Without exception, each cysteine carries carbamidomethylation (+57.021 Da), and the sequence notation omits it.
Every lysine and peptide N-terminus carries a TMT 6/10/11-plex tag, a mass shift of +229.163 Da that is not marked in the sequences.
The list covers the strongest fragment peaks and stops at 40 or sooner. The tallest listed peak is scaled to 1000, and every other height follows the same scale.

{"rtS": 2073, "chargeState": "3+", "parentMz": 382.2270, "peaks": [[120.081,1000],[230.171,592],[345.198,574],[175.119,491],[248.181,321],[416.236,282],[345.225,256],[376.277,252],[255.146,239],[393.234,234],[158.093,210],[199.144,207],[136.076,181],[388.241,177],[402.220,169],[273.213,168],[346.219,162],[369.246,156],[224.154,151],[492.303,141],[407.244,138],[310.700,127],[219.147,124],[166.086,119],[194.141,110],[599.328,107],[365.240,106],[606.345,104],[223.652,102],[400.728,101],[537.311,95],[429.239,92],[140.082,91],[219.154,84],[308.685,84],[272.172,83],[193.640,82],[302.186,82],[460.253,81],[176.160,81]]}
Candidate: DAIRDGLR (prob. 0.65); or DALRDGLR (prob. 0.30)
The sequence fits with Ile and with Leu.
Measured neutral mass: 1143.659 Da
Peak labels (best match):
| m/z | ion |
|---|---|
| 158.093 | y1-NH3 |
| 175.119 | y1 |
| 230.171 | cleaved tag |
| 345.198 | b1 |
| 345.225 | y3 |
| 388.241 | a2 |
| 400.728 | b5^2 |
| 416.236 | b2 |
| 429.239 | b6^2 |
| 460.253 | y4 |
| 599.328 | y5-NH3 |

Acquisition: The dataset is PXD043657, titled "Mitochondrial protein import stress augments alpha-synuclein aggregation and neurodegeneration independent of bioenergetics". The material is from Mus musculus. Sample conditions: material: spinal cord, Triton X-100 insoluble fraction; extract: 0.5% Triton X-100 insoluble fraction. The protein sample was treated with trypsin for digestion. Data were collected on Orbitrap Fusion Lumos.